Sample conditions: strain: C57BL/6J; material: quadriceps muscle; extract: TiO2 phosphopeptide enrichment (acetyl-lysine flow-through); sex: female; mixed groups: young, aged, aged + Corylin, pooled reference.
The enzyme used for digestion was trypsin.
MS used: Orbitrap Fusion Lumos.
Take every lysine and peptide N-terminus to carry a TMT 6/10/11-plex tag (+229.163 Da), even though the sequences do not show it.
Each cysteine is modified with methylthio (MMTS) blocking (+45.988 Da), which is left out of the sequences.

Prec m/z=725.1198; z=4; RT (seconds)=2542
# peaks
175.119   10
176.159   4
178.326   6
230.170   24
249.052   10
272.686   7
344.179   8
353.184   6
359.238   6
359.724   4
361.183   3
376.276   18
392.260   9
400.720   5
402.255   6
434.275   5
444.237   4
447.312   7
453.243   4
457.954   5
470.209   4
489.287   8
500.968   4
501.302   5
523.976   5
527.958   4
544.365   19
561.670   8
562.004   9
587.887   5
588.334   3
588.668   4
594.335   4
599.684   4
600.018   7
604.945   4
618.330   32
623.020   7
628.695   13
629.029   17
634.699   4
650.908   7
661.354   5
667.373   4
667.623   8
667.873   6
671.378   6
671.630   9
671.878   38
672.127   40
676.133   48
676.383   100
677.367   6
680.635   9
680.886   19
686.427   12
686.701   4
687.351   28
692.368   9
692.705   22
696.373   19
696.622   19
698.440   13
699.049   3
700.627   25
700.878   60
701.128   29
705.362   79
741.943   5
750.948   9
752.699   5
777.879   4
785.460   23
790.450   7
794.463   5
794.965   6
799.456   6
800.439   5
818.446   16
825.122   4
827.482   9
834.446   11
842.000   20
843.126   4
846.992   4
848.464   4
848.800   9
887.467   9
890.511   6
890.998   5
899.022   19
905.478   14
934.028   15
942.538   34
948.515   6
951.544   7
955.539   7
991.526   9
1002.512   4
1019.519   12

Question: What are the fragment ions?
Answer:
- 705.362: b5
- 700.878: p-H3PO4 4+ M+1
- 618.330: b4
- 701.128: p-H3PO4 4+ M+2
- 687.351: b5-H2O
- 700.627: p-H3PO4 4+
- 230.170: whole tag
- 818.446: b6
- 905.478: b7
- 686.427: y9-H3PO4 2+
- 1019.519: b8
- 834.446: y11-H3PO4 2+
- 175.119: y1
- 991.526: y14-H3PO4 2+
- 392.260: y6 3+
- 750.948: y10-H3PO4 2+
- 887.467: b7-H2O
- 489.287: b3
- 790.450: a6
- 650.908: y8-H3PO4 2+
- 402.255: b2
- 359.238: y5 3+
- 677.367: a5
- 587.887: y6 2+
- 800.439: b6-H2O
- 359.724: y4 2+
- 361.183: y3

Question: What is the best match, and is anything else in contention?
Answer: TASESISNLS(ph)EAGS(ph)VKKGER
Estimated confidence: very strong, 99%
Not ruled out: none in contention

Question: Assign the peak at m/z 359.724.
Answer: You are looking at y4 2+ at m/z 359.724, which corresponds to the last 4 residues (KGER), charge 2+.

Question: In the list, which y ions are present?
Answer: y1, y3, y4, y5 and y6.

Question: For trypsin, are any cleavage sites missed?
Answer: 2; cleavage was missed after K16 and K17.

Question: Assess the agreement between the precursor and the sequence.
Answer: Calc. m/z 725.1211, error -1.8 ppm.